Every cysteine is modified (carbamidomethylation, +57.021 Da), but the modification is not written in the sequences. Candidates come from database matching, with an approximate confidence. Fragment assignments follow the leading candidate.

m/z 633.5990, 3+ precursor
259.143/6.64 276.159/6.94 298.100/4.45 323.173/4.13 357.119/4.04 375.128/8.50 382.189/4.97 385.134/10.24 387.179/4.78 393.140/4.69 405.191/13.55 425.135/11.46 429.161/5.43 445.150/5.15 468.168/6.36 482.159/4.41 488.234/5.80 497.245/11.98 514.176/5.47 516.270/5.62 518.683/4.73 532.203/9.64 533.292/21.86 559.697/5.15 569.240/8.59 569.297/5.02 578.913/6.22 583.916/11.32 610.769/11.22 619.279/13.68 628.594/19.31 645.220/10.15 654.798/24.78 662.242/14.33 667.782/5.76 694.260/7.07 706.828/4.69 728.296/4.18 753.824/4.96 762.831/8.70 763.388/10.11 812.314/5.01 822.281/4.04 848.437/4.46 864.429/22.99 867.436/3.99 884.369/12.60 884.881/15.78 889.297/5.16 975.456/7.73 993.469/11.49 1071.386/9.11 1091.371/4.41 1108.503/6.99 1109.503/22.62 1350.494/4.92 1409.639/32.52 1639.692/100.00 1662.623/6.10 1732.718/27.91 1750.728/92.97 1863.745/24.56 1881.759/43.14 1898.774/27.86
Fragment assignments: y2 = 276.159 | y3 = 405.191 | y4 = 533.292 | y6 = 763.388 | y6 2+ = 382.189 | y7 = 864.429 | y8 = 993.469 | y8 2+ = 497.245 | y9 = 1108.503 | y10 2+ = 619.279 | y11 2+ = 654.798 | y12 = 1409.639 | y13 2+ = 762.831 | y14 = 1639.692 | y15 2+ = 884.369 | b3 = 375.128 | b6 = 662.242 | b14 2+ = 812.314 | y4-NH3 = 516.270 | y8-H2O = 975.456 | y8-H2O 2+ = 488.234 | y10-NH3 2+ = 610.769 | y13-H2O 2+ = 753.824 | y15-NH3 = 1750.728 | b3-H2O = 357.119 | b6-NH3 = 645.220 | b8-NH3 = 889.297 | prec = 1898.774
Candidates, best first:
1. MQN[Deamidated]DTAEN[Deamidated]ETTEKEEK [moderate]
2. MQ[Deamidated]NDTAEN[Deamidated]ETTEKEEK [very low]
The site of the modification is ambiguous.
From protein: Caldesmon (CALD1, Q05682); Location: 137-152; Organism: Homo sapiens; Measured neutral mass: 1897.775 Da

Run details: Taxon: Homo sapiens. Digestion protease: trypsin. Instrument = timsTOF Pro. The peak lists were processed by MaxQuant, which moves fragments of known charge to their 1+ m/z.